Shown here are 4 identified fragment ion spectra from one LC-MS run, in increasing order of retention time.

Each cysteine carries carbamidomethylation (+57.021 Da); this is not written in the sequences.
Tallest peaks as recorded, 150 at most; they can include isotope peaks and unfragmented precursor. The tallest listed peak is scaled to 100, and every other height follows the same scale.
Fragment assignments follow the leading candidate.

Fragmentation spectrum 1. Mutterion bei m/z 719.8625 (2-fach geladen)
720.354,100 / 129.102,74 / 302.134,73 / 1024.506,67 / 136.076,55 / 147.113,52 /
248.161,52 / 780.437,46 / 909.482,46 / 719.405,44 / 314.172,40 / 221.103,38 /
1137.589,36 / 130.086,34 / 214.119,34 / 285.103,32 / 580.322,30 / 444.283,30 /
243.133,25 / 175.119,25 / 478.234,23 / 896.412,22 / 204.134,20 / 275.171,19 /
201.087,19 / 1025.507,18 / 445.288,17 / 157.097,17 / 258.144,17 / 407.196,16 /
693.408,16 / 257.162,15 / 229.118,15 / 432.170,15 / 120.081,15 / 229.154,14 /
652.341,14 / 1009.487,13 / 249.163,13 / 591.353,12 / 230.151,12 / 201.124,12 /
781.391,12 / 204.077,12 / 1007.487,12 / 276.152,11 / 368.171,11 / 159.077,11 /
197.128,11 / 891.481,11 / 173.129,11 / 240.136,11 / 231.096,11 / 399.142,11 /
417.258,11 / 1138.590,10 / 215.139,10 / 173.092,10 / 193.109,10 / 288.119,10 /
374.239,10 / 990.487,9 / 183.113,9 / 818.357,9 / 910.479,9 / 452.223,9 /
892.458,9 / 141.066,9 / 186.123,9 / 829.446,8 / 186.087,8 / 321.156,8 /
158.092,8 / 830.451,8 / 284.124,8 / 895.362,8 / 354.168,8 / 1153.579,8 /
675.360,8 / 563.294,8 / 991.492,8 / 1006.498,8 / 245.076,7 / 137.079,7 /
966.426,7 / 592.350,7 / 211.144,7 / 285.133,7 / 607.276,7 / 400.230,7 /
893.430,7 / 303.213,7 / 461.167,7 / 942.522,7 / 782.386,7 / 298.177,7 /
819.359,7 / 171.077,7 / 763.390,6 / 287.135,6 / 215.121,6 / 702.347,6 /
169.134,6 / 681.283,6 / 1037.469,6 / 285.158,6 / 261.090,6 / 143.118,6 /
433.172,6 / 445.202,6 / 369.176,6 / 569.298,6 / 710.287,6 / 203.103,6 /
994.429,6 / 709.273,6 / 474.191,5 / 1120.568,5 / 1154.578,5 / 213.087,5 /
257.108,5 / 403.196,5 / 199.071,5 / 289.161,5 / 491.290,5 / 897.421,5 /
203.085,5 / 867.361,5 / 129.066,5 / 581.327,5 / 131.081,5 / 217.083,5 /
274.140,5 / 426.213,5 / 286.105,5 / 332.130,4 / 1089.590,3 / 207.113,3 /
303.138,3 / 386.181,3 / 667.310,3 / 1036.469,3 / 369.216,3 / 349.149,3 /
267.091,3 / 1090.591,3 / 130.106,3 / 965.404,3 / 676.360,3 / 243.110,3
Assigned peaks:
147.11 y1 +K
248.16 y2 +T
444.28 y4 +PV
591.35 y5 +F
157.10 b2 +VG
214.12 b3 +G
285.16 b4 +A
130.09 y1-NH3
230.15 y2-H2O
129.10 a2
186.12 a3
257.16 a4
186.09 int GGA
298.18 int PVT
349.15 int GGAY
368.17 int THF-H2O
386.18 int THF
399.14 int CTH
120.08 imm. F
136.08 imm. Y
130.11 a2 isotope
137.08 imm. Y isotope
215.12 b3 isotope
249.16 y2 isotope
369.18 int THF-H2O isotope
445.29 y4 isotope
Leading candidate: VGGAYCTHFPVTK picked at isotope +2
Confidence: strong
Not ruled out: none close

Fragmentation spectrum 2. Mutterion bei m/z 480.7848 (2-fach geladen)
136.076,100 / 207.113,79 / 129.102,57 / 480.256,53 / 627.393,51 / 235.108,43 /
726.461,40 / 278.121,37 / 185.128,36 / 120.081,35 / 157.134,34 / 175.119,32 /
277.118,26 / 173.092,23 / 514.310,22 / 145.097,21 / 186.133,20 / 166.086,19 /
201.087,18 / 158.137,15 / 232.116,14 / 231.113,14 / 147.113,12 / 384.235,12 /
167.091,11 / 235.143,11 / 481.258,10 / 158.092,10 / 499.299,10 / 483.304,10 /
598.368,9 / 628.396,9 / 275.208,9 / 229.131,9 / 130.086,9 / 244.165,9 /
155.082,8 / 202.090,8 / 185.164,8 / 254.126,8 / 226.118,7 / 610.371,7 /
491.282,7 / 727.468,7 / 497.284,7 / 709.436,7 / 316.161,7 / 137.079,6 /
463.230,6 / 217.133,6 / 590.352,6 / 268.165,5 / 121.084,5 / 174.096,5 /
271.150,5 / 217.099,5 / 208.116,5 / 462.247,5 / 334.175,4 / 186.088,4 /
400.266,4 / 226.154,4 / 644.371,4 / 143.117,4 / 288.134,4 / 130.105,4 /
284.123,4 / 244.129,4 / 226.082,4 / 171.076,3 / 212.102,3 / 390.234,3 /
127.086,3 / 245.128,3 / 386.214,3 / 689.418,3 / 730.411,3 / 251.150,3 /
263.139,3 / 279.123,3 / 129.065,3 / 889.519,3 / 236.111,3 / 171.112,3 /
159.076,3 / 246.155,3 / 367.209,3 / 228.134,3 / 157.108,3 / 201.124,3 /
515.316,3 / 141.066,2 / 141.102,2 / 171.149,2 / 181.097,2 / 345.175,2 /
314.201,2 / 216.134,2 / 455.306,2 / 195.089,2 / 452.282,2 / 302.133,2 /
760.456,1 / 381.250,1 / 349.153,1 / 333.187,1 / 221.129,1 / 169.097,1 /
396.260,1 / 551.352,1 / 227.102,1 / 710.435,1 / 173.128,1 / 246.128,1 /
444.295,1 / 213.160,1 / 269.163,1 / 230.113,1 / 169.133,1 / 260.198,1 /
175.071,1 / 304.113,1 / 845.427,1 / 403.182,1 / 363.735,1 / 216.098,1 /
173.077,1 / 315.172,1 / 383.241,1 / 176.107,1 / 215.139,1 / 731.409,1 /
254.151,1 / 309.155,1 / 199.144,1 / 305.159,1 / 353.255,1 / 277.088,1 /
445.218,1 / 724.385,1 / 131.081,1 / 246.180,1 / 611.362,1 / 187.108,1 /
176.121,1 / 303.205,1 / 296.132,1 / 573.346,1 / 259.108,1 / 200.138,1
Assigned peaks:
147.11 y1 +K
244.17 y2 +P
400.27 y3 +R
514.31 y4 +N
627.39 y5 +L
314.20 y5++
726.46 y6 +V
363.74 y6++
889.52 y7 +Y
235.11 b2 +AY
334.18 b3 +V
129.10 y1-H2O
130.09 y1-NH3
226.15 y2-H2O
383.24 y3-NH3
497.28 y4-NH3
610.37 y5-NH3
709.44 y6-NH3
217.10 b2-H2O
207.11 a2
384.24 int LNR
483.30 int VLNR
136.08 imm. Y
130.11 y1-H2O isotope
137.08 imm. Y isotope
208.12 a2 isotope
236.11 b2 isotope
515.32 y4 isotope
628.40 y5 isotope
710.44 y6-NH3 isotope
727.47 y6 isotope
Leading candidate: AYVLNRPK
Confidence: very strong
Not ruled out: none close

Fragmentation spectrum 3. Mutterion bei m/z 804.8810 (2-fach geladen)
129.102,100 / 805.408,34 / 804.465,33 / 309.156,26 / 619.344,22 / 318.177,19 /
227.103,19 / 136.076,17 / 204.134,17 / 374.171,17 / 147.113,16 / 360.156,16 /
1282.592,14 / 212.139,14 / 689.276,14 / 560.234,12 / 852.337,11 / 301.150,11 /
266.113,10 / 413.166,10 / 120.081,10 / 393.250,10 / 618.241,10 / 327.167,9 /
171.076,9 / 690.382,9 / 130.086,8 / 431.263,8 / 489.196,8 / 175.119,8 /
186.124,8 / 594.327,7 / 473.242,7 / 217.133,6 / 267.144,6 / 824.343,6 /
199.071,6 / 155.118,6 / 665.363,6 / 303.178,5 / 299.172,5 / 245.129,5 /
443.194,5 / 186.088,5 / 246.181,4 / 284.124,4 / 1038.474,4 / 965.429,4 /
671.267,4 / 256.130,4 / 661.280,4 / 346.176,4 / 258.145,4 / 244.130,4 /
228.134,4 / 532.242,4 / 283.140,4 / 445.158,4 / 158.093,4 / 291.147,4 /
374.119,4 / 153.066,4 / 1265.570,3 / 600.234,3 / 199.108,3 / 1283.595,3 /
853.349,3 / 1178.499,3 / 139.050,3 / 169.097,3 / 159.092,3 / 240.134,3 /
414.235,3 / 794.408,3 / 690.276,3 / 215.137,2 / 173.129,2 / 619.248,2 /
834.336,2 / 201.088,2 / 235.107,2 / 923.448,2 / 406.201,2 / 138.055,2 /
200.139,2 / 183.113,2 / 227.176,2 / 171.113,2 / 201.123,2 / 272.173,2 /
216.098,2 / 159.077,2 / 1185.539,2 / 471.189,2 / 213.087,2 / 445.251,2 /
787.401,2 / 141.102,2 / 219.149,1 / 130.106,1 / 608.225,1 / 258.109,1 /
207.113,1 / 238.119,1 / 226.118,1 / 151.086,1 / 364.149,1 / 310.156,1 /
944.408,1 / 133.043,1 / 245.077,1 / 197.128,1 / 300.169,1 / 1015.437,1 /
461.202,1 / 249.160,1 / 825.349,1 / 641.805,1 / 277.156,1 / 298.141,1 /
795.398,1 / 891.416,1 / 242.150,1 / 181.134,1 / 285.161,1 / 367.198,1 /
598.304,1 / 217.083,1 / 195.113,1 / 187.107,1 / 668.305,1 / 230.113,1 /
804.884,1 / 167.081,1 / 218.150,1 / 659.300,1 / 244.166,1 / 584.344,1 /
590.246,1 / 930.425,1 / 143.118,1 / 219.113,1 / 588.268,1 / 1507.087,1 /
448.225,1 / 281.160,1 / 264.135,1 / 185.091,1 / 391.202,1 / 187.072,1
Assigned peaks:
147.11 y1 +K
204.13 y2 +G
318.18 y3 +N
431.26 y4 +I
594.33 y5 +Y
665.36 y6 +A
794.41 y7 +E
923.45 y8 +E
1038.47 y9 +D
1185.54 y10 +F
1282.59 y11 +P
641.81 y11++
199.07 b2 +[Delta:H(2)C(2)]-DG
327.17 b3 +K
944.41 b8
1015.44 b9 +A
1178.50 b10 +Y
129.10 y1-H2O
130.09 y1-NH3
186.12 y2-H2O
187.11 y2-NH3
300.17 y3-H2O
301.15 y3-NH3
414.24 y4-NH3
1265.57 y11-NH3
309.16 b3-H2O
668.31 b6-H2O
171.08 a2
299.17 a3
804.88 precursor++
360.16 int PFD
364.15 int EAY
374.12 int DEE
445.16 int DEEA
489.20 int PFDE
618.24 int PFDEE
689.28 int PFDEEA
120.08 imm. F
136.08 imm. Y
130.11 y1-H2O isotope
310.16 b3-H2O isotope
619.25 int PFDEE isotope
690.28 int PFDEEA isotope
1283.60 y11 isotope
Leading candidate: [Delta:H(2)C(2)]-DGKPFDEEAYINGK
Confidence: strong
Not ruled out: none close

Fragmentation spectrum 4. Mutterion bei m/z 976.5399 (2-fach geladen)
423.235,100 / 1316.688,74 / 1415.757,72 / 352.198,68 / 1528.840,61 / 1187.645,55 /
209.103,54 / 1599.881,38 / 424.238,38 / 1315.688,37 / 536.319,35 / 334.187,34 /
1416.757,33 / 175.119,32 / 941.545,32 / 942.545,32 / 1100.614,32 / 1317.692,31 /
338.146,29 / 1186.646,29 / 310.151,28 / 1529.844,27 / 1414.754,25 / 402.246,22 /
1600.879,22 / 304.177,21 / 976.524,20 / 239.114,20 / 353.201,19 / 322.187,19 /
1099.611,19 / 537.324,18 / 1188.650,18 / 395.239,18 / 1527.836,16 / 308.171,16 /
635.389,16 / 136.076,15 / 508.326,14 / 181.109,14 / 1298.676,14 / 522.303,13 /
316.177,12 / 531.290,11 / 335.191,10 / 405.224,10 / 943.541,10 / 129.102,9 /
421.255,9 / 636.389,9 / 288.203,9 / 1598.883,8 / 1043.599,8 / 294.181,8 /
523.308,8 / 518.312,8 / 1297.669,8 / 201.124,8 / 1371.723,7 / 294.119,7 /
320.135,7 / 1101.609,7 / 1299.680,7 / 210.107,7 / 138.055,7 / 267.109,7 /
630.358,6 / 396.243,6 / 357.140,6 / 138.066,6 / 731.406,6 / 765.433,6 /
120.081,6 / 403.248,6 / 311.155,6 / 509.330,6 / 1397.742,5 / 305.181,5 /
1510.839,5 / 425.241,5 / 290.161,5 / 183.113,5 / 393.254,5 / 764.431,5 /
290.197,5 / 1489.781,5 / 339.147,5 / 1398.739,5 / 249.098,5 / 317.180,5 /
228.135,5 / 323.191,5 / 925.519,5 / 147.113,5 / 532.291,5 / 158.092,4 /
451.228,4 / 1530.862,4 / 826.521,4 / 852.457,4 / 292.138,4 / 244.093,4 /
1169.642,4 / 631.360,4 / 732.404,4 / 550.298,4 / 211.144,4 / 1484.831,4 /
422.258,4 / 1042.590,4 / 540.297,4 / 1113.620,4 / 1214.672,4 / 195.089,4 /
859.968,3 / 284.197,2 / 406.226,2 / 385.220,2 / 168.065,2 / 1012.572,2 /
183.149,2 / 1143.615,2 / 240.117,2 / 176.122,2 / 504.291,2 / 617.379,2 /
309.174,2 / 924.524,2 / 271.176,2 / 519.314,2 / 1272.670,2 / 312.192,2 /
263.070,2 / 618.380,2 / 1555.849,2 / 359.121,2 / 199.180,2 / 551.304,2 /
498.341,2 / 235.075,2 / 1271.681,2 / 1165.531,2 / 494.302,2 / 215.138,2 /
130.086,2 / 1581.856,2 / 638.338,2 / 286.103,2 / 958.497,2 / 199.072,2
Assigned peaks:
175.12 y1 +R
288.20 y2 +L
402.25 y3 +N
531.29 y4 +E
630.36 y5 +V
731.41 y6 +T
941.55 y8 +PL
1042.59 y9 +T
1099.61 y10 +G
1186.65 y11 +S
1315.69 y12 +E
1414.75 y13 +V
1527.84 y14 +L
1598.88 y15 +A
215.14 b2 +IT
352.20 b3 +H
423.24 b4 +A
536.32 b5 +L
635.39 b6 +V
764.43 b7 +E
158.09 y1-NH3
271.18 y2-NH3
385.22 y3-NH3
924.52 y8-NH3
1297.67 y12-H2O
1581.86 y15-NH3
334.19 b3-H2O
405.22 b4-H2O
518.31 b5-H2O
617.38 b6-H2O
395.24 a4
508.33 a5
181.11 int HA-CO
183.11 int TV-H2O
183.15 int PL-CO
201.12 int TV
209.10 int HA
211.14 int PL
228.14 int NL
239.11 int TH
244.09 int EN
284.20 int ALV
292.14 int THA-H2O
294.18 int TPL-H2O
310.15 int THA
312.19 int TPL
322.19 int HAL
421.26 int HALV
176.12 y1 isotope
210.11 int HA isotope
240.12 int TH isotope
311.16 int THA isotope
323.19 int HAL isotope
335.19 b3-H2O isotope
353.20 b3 isotope
396.24 a4 isotope
403.25 y3 isotope
406.23 b4-H2O isotope
422.26 int HALV isotope
424.24 b4 isotope
425.24 b4 2nd isotope
509.33 a5 isotope
519.31 b5-H2O isotope
532.29 y4 isotope
537.32 b5 isotope
618.38 b6-H2O isotope
631.36 y5 isotope
636.39 b6 isotope
732.40 y6 isotope
765.43 b7 isotope
925.52 y8-NH3 isotope
942.55 y8 isotope
943.54 y8 2nd isotope
1043.60 y9 isotope
1100.61 y10 isotope
1101.61 y10 2nd isotope
1187.65 y11 isotope
1188.65 y11 2nd isotope
1298.68 y12-H2O isotope
1299.68 y12-H2O 2nd isotope
1316.69 y12 isotope
1317.69 y12 2nd isotope
1415.76 y13 isotope
1416.76 y13 2nd isotope
1528.84 y14 isotope
1529.84 y14 2nd isotope
1599.88 y15 isotope
1600.88 y15 2nd isotope
Leading candidate: ITHALVESGTPLTVENLR picked at isotope +2
Confidence: very strong
Not ruled out: none close

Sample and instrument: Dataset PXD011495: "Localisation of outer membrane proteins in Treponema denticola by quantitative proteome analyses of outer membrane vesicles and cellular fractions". The biological material was derived from Treponema denticola ATCC 35405. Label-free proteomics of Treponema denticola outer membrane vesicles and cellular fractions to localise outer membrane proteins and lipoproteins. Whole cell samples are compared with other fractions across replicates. The sample: strain: ATCC 35405. Digestion protease: trypsin. Instrument: Q Exactive.